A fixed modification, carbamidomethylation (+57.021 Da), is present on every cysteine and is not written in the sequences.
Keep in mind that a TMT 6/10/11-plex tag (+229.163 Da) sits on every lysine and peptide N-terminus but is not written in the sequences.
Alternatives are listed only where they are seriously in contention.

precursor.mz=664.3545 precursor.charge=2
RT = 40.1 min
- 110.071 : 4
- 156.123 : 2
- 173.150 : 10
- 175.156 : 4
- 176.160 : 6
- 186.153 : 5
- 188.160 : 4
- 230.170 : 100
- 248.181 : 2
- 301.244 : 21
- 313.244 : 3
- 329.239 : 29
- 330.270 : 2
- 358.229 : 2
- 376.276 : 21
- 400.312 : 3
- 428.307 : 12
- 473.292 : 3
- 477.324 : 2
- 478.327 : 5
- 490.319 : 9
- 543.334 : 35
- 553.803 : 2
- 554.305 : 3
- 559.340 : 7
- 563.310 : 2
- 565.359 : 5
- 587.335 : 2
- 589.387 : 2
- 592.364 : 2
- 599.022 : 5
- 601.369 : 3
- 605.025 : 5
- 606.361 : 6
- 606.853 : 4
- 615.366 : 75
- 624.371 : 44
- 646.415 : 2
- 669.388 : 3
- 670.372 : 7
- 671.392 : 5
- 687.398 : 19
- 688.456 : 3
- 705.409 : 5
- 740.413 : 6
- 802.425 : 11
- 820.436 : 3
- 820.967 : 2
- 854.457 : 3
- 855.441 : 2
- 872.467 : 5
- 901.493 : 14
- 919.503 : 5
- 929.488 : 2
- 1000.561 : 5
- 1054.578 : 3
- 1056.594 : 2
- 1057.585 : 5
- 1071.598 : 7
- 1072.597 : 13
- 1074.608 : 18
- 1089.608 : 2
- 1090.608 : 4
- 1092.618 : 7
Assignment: VVDQS(ph)NK [99%]
Modified residues: phosphorylation on S5
Molecular formula: C48[13C]8H97N12[15N]2O20P
Matched intensity: 61%
Bonds covered: 6 of 6
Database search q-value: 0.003
Source protein: RuvB-like helicase (PF3D7_1106000, Q8IIU3)
Stretches of unproven order: none
Fragment assignments: 230.170 -> cleaved tag, 301.244 -> a1, 329.239 -> b1, 376.276 -> y1, 400.312 -> a2, 428.307 -> b2, 473.292 -> y2-NH3, 490.319 -> y2, 543.334 -> b3, 559.340 -> y3-H3PO4, 615.366 -> prec-H3PO4^2, 671.392 -> b4, 687.398 -> y4-H3PO4, 740.413 -> b5-H3PO4, 802.425 -> y5-H3PO4, 854.457 -> b6-H3PO4, 901.493 -> y6-H3PO4

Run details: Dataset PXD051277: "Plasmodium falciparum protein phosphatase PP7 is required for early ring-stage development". This one is from Plasmodium falciparum 3D7. Recorded for this sample: strain: 3D7 DiCre PP7-HA:loxP; material: schizonts (saponin-lysed parasite pellet); medium: RPMI 1640 with Albumax II in human erythrocytes; extract: SMOAC phosphopeptide enrichment, basic reversed-phase fractionation; tmt channels: vehicle (DMSO) vs rapamycin-induced PP7 disruption, 5 each; fraction: fraction 4. The digest was prepared with trypsin. The peptide ions were fragmented by HCD; the mass spectrometer was Orbitrap Eclipse.